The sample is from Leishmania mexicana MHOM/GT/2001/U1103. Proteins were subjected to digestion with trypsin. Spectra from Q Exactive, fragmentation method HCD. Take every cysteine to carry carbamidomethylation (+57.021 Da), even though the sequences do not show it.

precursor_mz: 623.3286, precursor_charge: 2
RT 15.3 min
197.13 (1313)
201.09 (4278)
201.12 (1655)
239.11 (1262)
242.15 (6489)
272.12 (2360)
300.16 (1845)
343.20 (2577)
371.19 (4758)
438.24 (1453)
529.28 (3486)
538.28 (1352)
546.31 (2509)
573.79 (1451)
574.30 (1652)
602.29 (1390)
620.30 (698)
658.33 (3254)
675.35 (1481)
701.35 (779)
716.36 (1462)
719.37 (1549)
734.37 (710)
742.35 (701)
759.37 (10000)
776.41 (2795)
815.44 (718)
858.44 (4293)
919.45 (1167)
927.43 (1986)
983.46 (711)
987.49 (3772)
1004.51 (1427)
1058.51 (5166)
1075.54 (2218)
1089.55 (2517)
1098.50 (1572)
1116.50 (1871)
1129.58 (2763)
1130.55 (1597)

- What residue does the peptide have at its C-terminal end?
  R, arginine.

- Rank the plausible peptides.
  VAAEVTESQRR
ID confidence: 0.99

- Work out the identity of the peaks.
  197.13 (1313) ?
201.09 (4278) int. AE
201.12 (1655) int. VT
239.11 (1262) ?
242.15 (6489) b3
272.12 (2360) int. AAE
300.16 (1845) int. AEV
343.20 (2577) a4
371.19 (4758) b4
438.24 (1453) y7^2+
529.28 (3486) y4-NH3
538.28 (1352) y9^2+
546.31 (2509) y4
573.79 (1451) y10^2+
574.30 (1652) y10^2+ 13C
602.29 (1390) ?
620.30 (698) ?
658.33 (3254) y5-NH3
675.35 (1481) y5
701.35 (779) ?
716.36 (1462) ?
719.37 (1549) ?
734.37 (710) ?
742.35 (701) ?
759.37 (10000) y6-NH3
776.41 (2795) y6
815.44 (718) ?
858.44 (4293) y7-NH3
919.45 (1167) ?
927.43 (1986) ?
983.46 (711) ?
987.49 (3772) y8-NH3
1004.51 (1427) y8
1058.51 (5166) y9-NH3
1075.54 (2218) y9
1089.55 (2517) ?
1098.50 (1572) ?
1116.50 (1871) ?
1129.58 (2763) ?
1130.55 (1597) ?

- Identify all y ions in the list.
  y4, y5, y6, y7, y8, y9 and y10.

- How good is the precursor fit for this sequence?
  Taking 623.3309 as the calculated m/z, the error equals -3.7 ppm.